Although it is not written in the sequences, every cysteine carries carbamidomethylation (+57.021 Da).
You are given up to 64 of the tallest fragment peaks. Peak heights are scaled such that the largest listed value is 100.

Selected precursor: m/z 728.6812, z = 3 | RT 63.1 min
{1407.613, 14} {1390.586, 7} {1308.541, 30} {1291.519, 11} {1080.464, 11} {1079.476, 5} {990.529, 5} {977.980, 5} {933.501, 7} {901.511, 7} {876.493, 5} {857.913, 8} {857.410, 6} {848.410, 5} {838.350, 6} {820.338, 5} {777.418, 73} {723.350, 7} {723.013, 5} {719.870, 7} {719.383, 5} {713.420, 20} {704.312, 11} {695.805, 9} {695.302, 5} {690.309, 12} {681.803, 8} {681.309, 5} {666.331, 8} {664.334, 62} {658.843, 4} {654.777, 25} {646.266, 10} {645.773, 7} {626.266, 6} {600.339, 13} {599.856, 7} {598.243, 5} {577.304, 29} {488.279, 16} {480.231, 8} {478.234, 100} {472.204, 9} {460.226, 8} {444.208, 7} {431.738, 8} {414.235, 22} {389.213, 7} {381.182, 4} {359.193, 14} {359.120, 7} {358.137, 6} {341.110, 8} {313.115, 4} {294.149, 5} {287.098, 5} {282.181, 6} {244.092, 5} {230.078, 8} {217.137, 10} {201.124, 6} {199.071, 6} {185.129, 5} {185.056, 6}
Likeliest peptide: DNGALPHGSTEN(deam)GGVLSVPSM(ox)K
Assignment confidence: 80%
Measured neutral mass: 2183.022 Da
Peak assignments:
{1407.613, 14}(b15+) {1390.586, 7}(b15-NH3+) {1308.541, 30}(b14+) {1291.519, 11}(b14-NH3+) {1080.464, 11}(unassigned) {1079.476, 5}(b11+) {990.529, 5}(y10+) {977.980, 5}(y20++) {933.501, 7}(y9+) {901.511, 7}(unassigned) {876.493, 5}(y8+) {857.913, 8}(y17++ 13C) {857.410, 6}(y17++) {848.410, 5}(y17-H2O++) {838.350, 6}(unassigned) {820.338, 5}(unassigned) {777.418, 73}(y7+) {723.350, 7}(unassigned) {723.013, 5}(unassigned) {719.870, 7}(unassigned) {719.383, 5}(unassigned) {713.420, 20}(y7-CH4SO+) {704.312, 11}(b15++) {695.805, 9}(b15-NH3++) {695.302, 5}(b15-H2O++) {690.309, 12}(unassigned) {681.803, 8}(unassigned) {681.309, 5}(unassigned) {666.331, 8}(unassigned) {664.334, 62}(y6+) {658.843, 4}(unassigned) {654.777, 25}(b14++) {646.266, 10}(b14-NH3++) {645.773, 7}(b14-H2O++) {626.266, 6}(b13++) {600.339, 13}(y6-CH4SO+) {599.856, 7}(unassigned) {598.243, 5}(unassigned) {577.304, 29}(y5+) {488.279, 16}(unassigned) {480.231, 8}(unassigned) {478.234, 100}(y4+) {472.204, 9}(unassigned) {460.226, 8}(y4-H2O+) {444.208, 7}(unassigned) {431.738, 8}(unassigned) {414.235, 22}(y4-CH4SO+) {389.213, 7}(y7++) {381.182, 4}(y3+) {359.193, 14}(unassigned) {359.120, 7}(int EN(deam)GG) {358.137, 6}(b4+) {341.110, 8}(b4-NH3+) {313.115, 4}(unassigned) {294.149, 5}(y2+) {287.098, 5}(b3+) {282.181, 6}(int ALP) {244.092, 5}(unassigned) {230.078, 8}(b2+) {217.137, 10}(unassigned) {201.124, 6}(int LS) {199.071, 6}(unassigned) {185.129, 5}(int AL) {185.056, 6}(unassigned)

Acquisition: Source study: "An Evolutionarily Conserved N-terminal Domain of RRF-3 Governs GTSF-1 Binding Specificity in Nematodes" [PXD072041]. Species listed for the study: Caenorhabditis briggsae and Pristionchus pacificus. The study tests whether the nematode GTSF-1 binds the RNA-dependent RNA polymerase RRF-3, rather than PIWI, across nematode species, and maps the binding domain. Immunoprecipitation with mass spectrometry of GTSF-1 from gravid adult lysates of C. briggsae and P. pacificus was compared with rabbit IgG control pull-downs or gtsf-1 deletion animals, with 4 biological replicates. Sample conditions: material: whole animals (gravid adults); genotype: wild type; treatment: IgG control (rabbit IgG); time: adult; extract: immunoprecipitation. Cleavage enzyme: trypsin. Peptides were fragmented with HCD and the spectra were recorded on Q Exactive Plus.